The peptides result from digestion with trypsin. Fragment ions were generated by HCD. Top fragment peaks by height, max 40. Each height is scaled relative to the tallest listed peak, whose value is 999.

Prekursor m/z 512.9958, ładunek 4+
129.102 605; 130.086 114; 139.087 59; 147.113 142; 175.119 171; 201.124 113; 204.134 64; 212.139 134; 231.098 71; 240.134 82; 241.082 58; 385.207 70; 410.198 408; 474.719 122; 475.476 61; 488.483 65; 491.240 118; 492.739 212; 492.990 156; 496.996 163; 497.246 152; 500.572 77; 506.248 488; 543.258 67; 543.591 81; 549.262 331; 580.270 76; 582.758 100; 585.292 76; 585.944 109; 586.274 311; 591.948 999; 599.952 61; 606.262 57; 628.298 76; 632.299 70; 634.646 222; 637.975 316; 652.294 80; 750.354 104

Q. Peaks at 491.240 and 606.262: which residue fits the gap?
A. gap=115.022; residue=aspartate (D); residue mass=115.027

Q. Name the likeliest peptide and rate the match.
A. M[Oxidation]KQEPVRSEEGRDMANR 0.99

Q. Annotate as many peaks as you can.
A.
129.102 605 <none>; 130.086 114 <none>; 139.087 59 <none>; 147.113 142 <none>; 175.119 171 <y1>; 201.124 113 <none>; 204.134 64 <none>; 212.139 134 <b2-CH4SO>; 231.098 71 <none>; 240.134 82 <none>; 241.082 58 <none>; 385.207 70 <none>; 410.198 408 <y7++>; 474.719 122 <y8++>; 475.476 61 <none>; 488.483 65 <none>; 491.240 118 <y4>; 492.739 212 <none>; 492.990 156 <none>; 496.996 163 <prec-CH4SO++++>; 497.246 152 <prec-CH4SO++++ isotope>; 500.572 77 <none>; 506.248 488 <y13+++>; 543.258 67 <none>; 543.591 81 <none>; 549.262 331 <y14+++>; 580.270 76 <none>; 582.758 100 <y10++>; 585.292 76 <none>; 585.944 109 <none>; 586.274 311 <none>; 591.948 999 <y15+++>; 599.952 61 <none>; 606.262 57 <y5>; 628.298 76 <none>; 632.299 70 <none>; 634.646 222 <y16+++>; 637.975 316 <none>; 652.294 80 <y11-NH3++>; 750.354 104 <y13-NH3++>

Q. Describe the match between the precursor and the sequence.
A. The computed m/z is 512.9955; the error is therefore +0.7 ppm.

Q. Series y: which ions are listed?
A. y1, y4, y5, y7, y8, y10, y13, y14, y15 and y16.

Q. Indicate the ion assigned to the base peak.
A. The ion at m/z 591.948 is y15+++, corresponding to the last 15 residues (QEPVRSEEGRDMANR), charge 3+.